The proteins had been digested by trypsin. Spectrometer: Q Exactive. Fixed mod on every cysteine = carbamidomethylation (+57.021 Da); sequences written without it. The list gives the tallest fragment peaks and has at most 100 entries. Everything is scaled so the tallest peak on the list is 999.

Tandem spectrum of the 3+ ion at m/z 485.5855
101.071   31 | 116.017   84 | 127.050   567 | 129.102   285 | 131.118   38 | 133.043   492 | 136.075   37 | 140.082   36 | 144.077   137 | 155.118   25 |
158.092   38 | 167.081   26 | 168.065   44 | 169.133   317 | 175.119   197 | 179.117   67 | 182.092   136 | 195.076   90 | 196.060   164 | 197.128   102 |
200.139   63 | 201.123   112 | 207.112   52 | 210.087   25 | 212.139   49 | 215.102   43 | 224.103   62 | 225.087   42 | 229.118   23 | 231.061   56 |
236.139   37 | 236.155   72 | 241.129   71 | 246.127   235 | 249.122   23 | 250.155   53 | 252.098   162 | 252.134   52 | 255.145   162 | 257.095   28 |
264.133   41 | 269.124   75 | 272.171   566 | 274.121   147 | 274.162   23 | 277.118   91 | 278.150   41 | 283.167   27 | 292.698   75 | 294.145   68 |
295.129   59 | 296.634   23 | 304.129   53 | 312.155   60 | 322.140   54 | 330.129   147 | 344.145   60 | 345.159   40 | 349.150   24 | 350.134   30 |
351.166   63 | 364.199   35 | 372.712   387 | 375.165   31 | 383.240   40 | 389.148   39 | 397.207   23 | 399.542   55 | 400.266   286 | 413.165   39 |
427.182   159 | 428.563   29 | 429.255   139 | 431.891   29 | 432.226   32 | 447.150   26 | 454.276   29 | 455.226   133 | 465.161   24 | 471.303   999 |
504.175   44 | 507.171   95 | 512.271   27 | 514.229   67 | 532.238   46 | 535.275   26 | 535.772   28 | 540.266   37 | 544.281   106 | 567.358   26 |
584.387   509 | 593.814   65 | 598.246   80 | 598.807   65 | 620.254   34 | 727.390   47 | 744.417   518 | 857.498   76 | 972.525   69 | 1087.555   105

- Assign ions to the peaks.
  * 133.043 = Imm-C(cam)
* 144.077 = a2
* 158.092 = y1-NH3
* 169.133 = internal PV-CO
* 175.119 = y1
* 197.128 = internal PV
* 200.139 = internal AK
* 201.123 = internal DI-CO
* 215.102 = internal VD
* 229.118 = internal DI
* 231.061 = internal DD
* 236.155 = y4(2+)
* 241.129 = a3
* 246.127 = internal IC-CO
* 252.098 = b3-NH3
* 255.145 = y2-NH3
* 269.124 = b3
* 272.171 = y2
* 274.121 = internal IC
* 292.698 = y5(2+)
* 312.155 = internal PVD
* 330.129 = internal VDD
* 344.145 = internal DDI
* 345.159 = internal CIA
* 351.166 = b4-NH3
* 364.199 = y6-NH3(2+)
* 372.712 = y6(2+)
* 383.240 = y3-NH3
* 389.148 = internal DIC
* 400.266 = y3
* 427.182 = internal PVDD
* 428.563 = y11(3+)
* 429.255 = y7(2+)
* 454.276 = y4-NH3
* 471.303 = y4
* 504.175 = internal DDIC
* 535.275 = y9-H2O(2+)
* 535.772 = y9-NH3(2+)
* 540.266 = internal PVDDI
* 544.281 = y9(2+)
* 567.358 = y5-NH3
* 584.387 = y5
* 593.814 = y10(2+)
* 598.246 = b6
* 727.390 = y6-NH3
* 744.417 = y6
* 857.498 = y7
* 972.525 = y8
* 1087.555 = y9

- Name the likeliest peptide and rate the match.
  GNPVDDICIAKPR
Estimated confidence: very strong, 99%